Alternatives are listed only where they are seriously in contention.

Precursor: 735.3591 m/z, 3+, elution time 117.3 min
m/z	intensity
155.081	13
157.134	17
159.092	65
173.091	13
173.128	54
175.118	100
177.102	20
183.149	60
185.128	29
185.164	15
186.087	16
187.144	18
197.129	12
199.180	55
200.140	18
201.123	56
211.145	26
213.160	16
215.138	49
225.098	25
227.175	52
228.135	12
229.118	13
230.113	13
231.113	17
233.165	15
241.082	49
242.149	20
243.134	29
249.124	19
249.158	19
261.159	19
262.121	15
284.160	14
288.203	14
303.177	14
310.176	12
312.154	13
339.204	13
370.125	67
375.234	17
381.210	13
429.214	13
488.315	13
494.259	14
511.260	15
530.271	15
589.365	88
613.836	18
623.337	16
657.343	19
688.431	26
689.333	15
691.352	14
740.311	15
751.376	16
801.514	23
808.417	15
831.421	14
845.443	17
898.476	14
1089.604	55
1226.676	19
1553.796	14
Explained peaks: 175.118: y1 | 241.082: b2 | 370.125: b3 | 375.234: y3 | 488.315: y4 | 589.365: y5 | 613.836: y10 2+ | 657.343: y11 2+ | 688.431: y6 | 801.514: y7 | 1089.604: y9 | 1226.676: y10
Peptide call: (pyro)-QEEFFNLSHC(cam)QLVTLISR
ID confidence: 0.90
Modified residues: cyclisation to pyroglutamate on the N-terminus and carbamidomethylation on C10
Chemical formula: C98H150N26O30S
Calculated monoisotopic mass: 2203.0732 Da
Mass error: -8.0 ppm
Explained intensity: 31%
Bonds covered: 11 of 17
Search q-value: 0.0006
Protein match: Kelch-like ECH-associated protein 1 (KEAP1, Q14145)
Position in protein: 217-234
Neutral mass: 2203.055 Da
Residues whose order the peaks leave open: Q1-E2, F4-L7, C10-Q11, I16-S17

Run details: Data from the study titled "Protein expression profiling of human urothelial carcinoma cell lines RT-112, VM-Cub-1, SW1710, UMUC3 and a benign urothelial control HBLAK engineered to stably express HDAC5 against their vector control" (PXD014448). Species of origin: Homo sapiens. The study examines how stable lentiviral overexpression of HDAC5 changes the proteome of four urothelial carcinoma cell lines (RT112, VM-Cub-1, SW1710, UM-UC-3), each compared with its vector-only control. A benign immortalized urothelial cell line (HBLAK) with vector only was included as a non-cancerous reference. Conditions of this sample: strain: VM-CUB-1; material: cultured cells; genotype: HDAC5 overexpression (lentiviral); health: urothelial carcinoma; medium: DMEM GlutaMAX with 10% fetal calf serum. The digestion used trypsin. Which instrument and fragmentation? Q Exactive and HCD.